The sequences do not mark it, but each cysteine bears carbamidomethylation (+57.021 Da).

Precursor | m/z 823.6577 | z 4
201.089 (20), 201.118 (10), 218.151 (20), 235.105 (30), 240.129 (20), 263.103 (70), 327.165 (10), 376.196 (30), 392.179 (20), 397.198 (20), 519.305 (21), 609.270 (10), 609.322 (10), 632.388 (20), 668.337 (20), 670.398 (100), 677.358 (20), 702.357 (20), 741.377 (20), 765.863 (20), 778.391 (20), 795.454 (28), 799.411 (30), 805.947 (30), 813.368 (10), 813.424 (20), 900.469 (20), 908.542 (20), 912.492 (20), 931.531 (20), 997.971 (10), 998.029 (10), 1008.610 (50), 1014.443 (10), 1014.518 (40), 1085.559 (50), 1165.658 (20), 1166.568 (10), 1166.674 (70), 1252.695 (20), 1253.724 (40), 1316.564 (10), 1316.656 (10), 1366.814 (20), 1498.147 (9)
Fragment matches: y6 (670.398) | y8 (900.469) | y9 (1014.518) | y10 (1085.559) | b8 (799.411) | b9 (912.492) | y14-H2O(2+) (741.377)
Candidate peptides:
- VVDPLGSMLESSWEVYATELANTEPGQLQK [0.60]

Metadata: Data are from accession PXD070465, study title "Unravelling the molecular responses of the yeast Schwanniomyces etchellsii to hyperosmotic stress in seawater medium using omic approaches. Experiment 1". The sample: organism: Schwanniomyces etchellsii; strain: CECT 11406; material: yeast cells. The peptides result from digestion with trypsin. The peptides were measured on TripleTOF 6600+.